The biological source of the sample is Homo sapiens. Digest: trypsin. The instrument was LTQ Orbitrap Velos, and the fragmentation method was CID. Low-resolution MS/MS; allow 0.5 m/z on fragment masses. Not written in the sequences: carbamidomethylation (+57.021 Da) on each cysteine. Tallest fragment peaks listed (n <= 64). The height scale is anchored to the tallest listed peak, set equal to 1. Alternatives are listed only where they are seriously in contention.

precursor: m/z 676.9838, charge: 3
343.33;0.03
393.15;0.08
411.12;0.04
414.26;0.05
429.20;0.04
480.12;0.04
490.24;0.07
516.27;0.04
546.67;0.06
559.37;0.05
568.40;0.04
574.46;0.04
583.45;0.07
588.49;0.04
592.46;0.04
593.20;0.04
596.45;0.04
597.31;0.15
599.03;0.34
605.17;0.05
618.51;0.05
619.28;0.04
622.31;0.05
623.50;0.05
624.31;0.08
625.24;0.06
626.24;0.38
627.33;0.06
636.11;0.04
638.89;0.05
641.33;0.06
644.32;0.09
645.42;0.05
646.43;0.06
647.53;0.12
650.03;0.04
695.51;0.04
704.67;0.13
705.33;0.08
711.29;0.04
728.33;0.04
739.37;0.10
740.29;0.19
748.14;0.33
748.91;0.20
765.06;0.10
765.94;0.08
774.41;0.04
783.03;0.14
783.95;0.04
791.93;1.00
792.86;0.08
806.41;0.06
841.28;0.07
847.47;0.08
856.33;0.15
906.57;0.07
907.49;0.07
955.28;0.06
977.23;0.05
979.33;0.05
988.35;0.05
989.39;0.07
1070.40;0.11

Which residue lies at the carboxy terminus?
Arginine (R).

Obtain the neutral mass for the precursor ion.
2027.930 Da, i.e. (m/z − 1.00728) × 3.

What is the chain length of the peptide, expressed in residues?
The peptide is 18 residues long.

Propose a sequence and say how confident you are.
ESTESSNTTIEDEDVK(+8.01)AR(+10.01)
Assignment confidence: secure
Alternative assignments: none in contention

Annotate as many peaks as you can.
mz,ion
791.93,y14++
748.14,y13++
597.31,y10++
856.33,y15++
783.03,y14-H2O++
704.67,y12++
647.53,b12++ or y11++
739.37,y13-H2O++
847.47,y15-H2O++
979.33,y8
429.20,b4-H2O

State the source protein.
Calcium/calmodulin-dependent protein kinase type II subunit delta (CAMK2D, Q13557), residues 329 to 346.

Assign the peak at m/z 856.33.
m/z 856.33 is assigned as y15++, that is, the last 15 residues (ESSNTTIEDEDVKAR), charge 2+.

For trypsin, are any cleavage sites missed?
Zero missed sites.

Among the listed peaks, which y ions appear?
y8, y10, y12, y13, y14 and y15.